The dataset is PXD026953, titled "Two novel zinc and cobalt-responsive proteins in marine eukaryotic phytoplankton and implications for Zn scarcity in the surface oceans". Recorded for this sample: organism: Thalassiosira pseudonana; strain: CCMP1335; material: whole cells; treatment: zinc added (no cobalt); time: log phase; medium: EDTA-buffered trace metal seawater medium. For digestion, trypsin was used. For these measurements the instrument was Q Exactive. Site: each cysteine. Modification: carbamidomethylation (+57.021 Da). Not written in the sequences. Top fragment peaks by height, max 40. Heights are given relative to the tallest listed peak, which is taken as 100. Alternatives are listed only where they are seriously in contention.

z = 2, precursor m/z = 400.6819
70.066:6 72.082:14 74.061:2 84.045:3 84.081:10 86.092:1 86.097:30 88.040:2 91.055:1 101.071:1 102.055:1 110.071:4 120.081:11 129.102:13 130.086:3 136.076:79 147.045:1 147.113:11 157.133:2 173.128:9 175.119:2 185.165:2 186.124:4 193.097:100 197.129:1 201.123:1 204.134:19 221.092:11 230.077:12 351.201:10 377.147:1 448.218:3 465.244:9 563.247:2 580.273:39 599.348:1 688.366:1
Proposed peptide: GYDNFGK (99%)
Modifications: none
Elemental formula: C36H49N9O12
Calculated monoisotopic mass: 799.3501 Da
Precursor mass error: -1.0 ppm
Matched intensity: 80%
Bond coverage: 5 of 6
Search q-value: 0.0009
From protein: FAS1 domain-containing protein (THAPSDRAFT_bd1820, B8LEA0)
Measured neutral mass: 799.349 Da
Stretches of unproven order: G1-Y2
Ions assigned: 84.081 imm. K-NH3; 88.040 imm. D; 120.081 imm. F; 129.102 y1-H2O; 130.086 y1-NH3; 136.076 imm. Y; 147.113 y1; 186.124 y2-H2O; 193.097 a2; 204.134 y2; 221.092 b2; 230.077 int. DN; 351.201 y3; 377.147 int. DNF; 448.218 y4-NH3; 465.244 y4; 563.247 y5-NH3; 580.273 y5